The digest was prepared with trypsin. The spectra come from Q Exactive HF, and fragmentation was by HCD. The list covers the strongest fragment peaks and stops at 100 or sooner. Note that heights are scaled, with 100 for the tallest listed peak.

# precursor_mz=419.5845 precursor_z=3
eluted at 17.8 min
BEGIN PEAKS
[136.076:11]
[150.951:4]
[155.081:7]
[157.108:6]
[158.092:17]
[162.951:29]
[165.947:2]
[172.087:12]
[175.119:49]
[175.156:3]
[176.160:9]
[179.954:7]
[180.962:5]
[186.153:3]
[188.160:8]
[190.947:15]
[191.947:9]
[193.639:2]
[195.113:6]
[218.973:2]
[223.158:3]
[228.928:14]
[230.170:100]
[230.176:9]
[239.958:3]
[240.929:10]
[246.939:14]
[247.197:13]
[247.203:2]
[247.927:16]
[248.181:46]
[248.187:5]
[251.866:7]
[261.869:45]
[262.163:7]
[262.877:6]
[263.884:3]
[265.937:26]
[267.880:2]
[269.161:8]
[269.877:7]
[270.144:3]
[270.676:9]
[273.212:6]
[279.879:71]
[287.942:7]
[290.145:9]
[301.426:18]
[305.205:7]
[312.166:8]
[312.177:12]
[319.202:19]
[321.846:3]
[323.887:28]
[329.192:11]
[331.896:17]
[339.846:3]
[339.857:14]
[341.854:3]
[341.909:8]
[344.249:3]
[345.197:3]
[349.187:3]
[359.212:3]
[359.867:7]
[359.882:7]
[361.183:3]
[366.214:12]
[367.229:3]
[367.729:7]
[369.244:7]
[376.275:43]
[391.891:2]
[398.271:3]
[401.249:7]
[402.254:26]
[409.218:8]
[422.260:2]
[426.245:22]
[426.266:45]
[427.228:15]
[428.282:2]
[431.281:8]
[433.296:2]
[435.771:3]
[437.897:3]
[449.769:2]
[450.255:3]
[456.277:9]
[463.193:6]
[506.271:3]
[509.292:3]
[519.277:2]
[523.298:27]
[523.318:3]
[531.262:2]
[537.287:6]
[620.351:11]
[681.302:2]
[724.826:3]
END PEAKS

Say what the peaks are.
y1-H2O: 157.11
y1-NH3: 158.09
y1: 175.12
b1²⁺: 193.64
whole tag: 230.17
b3-NH3²⁺: 262.16
b3²⁺: 270.68
y3-NH3: 312.17
b4²⁺: 319.20
y3: 329.19
internal-GPPP: 349.19
b5²⁺: 367.73
y4-NH3: 409.22
y4: 426.25
b2-NH3: 426.27
y5-NH3: 506.27
y5: 523.30
b3-NH3: 523.32
y6: 620.35

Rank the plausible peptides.
(+229.16)-RGPPPPPPGR
Certainty: firm, 99%

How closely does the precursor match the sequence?
The computed m/z is 419.5857; the error is therefore -2.8 ppm.